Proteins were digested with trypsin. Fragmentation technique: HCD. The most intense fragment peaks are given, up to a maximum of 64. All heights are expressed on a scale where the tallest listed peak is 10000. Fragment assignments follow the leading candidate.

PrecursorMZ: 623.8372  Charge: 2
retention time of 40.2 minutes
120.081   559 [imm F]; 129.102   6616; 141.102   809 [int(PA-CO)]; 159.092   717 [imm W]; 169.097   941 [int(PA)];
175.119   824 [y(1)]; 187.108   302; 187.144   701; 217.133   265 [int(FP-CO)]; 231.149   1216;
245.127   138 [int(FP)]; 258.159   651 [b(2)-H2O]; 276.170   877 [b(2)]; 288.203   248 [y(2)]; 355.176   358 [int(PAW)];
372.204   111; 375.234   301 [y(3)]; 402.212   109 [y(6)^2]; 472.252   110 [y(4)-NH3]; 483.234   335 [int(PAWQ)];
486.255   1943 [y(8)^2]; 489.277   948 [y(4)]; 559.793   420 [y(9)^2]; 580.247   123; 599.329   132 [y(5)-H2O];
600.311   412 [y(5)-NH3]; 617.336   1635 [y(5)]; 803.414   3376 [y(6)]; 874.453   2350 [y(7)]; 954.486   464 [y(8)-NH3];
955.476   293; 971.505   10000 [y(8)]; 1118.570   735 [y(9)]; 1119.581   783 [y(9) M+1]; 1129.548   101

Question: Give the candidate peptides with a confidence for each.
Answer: KFPAWQNSIR, confident, 99%

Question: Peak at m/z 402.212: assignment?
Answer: What appears at m/z 402.212 is y(6)^2, namely the last 6 residues (WQNSIR), charge 2+.

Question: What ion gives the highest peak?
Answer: m/z 971.505, ion y(8), the last 8 residues (PAWQNSIR), charge 1+.

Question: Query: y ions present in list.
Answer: y1, y2, y3, y4, y5, y6, y7, y8 and y9.

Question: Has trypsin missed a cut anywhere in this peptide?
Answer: It contains 1, located after K1.